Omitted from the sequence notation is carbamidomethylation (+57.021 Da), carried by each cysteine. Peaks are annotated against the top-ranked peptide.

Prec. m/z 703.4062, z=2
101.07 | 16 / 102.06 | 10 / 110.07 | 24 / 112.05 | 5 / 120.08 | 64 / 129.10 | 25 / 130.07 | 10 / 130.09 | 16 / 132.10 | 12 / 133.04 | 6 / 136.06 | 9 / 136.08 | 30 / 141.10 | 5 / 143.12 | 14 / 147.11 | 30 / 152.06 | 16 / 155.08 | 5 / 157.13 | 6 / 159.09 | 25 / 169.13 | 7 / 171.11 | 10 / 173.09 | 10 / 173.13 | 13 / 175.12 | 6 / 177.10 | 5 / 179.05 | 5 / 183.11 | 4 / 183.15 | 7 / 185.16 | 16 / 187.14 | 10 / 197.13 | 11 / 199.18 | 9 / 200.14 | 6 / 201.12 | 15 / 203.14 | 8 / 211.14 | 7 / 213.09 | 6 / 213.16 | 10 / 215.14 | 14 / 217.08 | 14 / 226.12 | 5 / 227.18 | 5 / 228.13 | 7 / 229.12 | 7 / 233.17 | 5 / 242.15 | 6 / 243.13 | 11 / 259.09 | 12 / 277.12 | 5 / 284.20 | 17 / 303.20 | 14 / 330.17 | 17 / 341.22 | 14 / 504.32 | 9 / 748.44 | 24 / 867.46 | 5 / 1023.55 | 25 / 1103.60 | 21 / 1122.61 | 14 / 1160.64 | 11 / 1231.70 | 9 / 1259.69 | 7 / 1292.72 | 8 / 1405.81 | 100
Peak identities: 147.11 = y1 | 303.20 = y3 | 867.46 = y8 | 1023.55 = y10 | 1122.61 = y11 | 1292.72 = y13 | 171.11 = b2 | 284.20 = b3 | 1103.60 = b11 | 1160.64 = b12 | 1259.69 = b13 | 129.10 = y1-H2O | 130.09 = y1-NH3 | 143.12 = a2 | 1231.70 = a13 | 1405.81 = parent
Candidates, best first:
1) LGLVGVNLSLDGVK + a sodium ion in place of a proton (+21.982 Da) (site open), 90%
Precursor neutral mass: 1404.798 Da

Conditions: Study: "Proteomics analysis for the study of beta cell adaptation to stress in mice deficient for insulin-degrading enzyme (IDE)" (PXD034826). The sample analysed here came from Mus musculus. Sample details: strain: NOD; material: pancreatic islets. The sample was digested using trypsin. Instrument | timsTOF. Peaks come from MaxQuant's processed lists, in which most multiply charged fragments are given as 1+.